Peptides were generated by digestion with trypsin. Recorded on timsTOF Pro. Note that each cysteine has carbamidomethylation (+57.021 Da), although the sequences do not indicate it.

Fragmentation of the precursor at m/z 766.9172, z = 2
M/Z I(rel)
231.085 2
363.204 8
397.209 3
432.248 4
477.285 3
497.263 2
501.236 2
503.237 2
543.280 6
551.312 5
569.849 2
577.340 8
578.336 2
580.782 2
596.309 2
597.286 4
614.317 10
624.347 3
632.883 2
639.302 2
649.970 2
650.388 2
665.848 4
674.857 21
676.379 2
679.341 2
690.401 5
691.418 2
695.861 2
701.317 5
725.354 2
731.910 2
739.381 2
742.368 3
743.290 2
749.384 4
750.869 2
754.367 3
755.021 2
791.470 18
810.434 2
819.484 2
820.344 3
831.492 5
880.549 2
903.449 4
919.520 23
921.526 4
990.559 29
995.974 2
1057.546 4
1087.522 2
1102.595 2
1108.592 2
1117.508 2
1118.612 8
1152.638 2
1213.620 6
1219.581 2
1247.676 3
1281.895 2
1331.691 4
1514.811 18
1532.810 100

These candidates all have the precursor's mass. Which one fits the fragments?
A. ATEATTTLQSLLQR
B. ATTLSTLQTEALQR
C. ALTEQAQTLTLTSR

C fits best. The b and y ion matches total 0 for A, 0 for B and 13 for C.

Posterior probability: 99%
Peak annotations:
ion	m/z
y3	363.204
y5	577.340
y6	690.401
y7	791.470
y8	919.520
y9	990.559
y10	1118.612
y11	1247.676
y12(2+)	674.857
b5	543.280
b6	614.317
b7	742.368
b10	1057.546
y12-17	1331.691
y12-18(2+)	665.848
b4-18	397.209
b6-18	596.309
b6-17	597.286
b7-17	725.354
b11-18	1152.638